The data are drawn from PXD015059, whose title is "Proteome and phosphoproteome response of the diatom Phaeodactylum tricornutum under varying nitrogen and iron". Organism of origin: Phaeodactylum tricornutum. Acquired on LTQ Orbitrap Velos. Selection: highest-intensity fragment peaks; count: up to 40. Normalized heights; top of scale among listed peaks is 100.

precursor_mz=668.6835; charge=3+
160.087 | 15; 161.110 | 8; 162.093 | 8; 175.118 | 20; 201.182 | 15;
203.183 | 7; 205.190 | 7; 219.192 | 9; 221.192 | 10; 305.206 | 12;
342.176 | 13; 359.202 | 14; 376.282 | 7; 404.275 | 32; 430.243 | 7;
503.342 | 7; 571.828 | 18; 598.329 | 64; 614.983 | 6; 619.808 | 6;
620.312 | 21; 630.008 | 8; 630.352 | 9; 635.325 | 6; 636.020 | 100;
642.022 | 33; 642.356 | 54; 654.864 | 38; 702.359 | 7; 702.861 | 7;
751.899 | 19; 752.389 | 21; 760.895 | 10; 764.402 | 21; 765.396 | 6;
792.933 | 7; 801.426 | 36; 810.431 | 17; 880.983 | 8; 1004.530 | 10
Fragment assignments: {"175.118": "y1 +R", "359.202": "y3 +PS", "430.243": "y4 +A", "598.329": "y6 +PA", "404.275": "b1 +(itraq8)-V", "503.342": "b2 +V", "571.828": "b8++", "752.389": "b11++ +PS(ph)P", "342.176": "y3-NH3", "764.402": "y8-H3PO4", "702.359": "y14-H3PO4++", "751.899": "y15-H3PO4++", "654.864": "b10-H3PO4++", "376.282": "a1", "636.020": "parent-H3PO4+++", "305.206": "intact tag", "702.861": "y14-H3PO4++ iso1", "765.396": "y8-H3PO4 iso1"}
Possible identities: {"(itraq8)-VVANNPSRPS(ph)PAAPSR": "98%"}
Chemical formula: C75[13C]7H139N27[15N]O28P; Explained intensity: 57%; Precursor neutral mass: 2003.029 Da; Order not shown by the fragments: A3-R8, P9-S10, P14-S15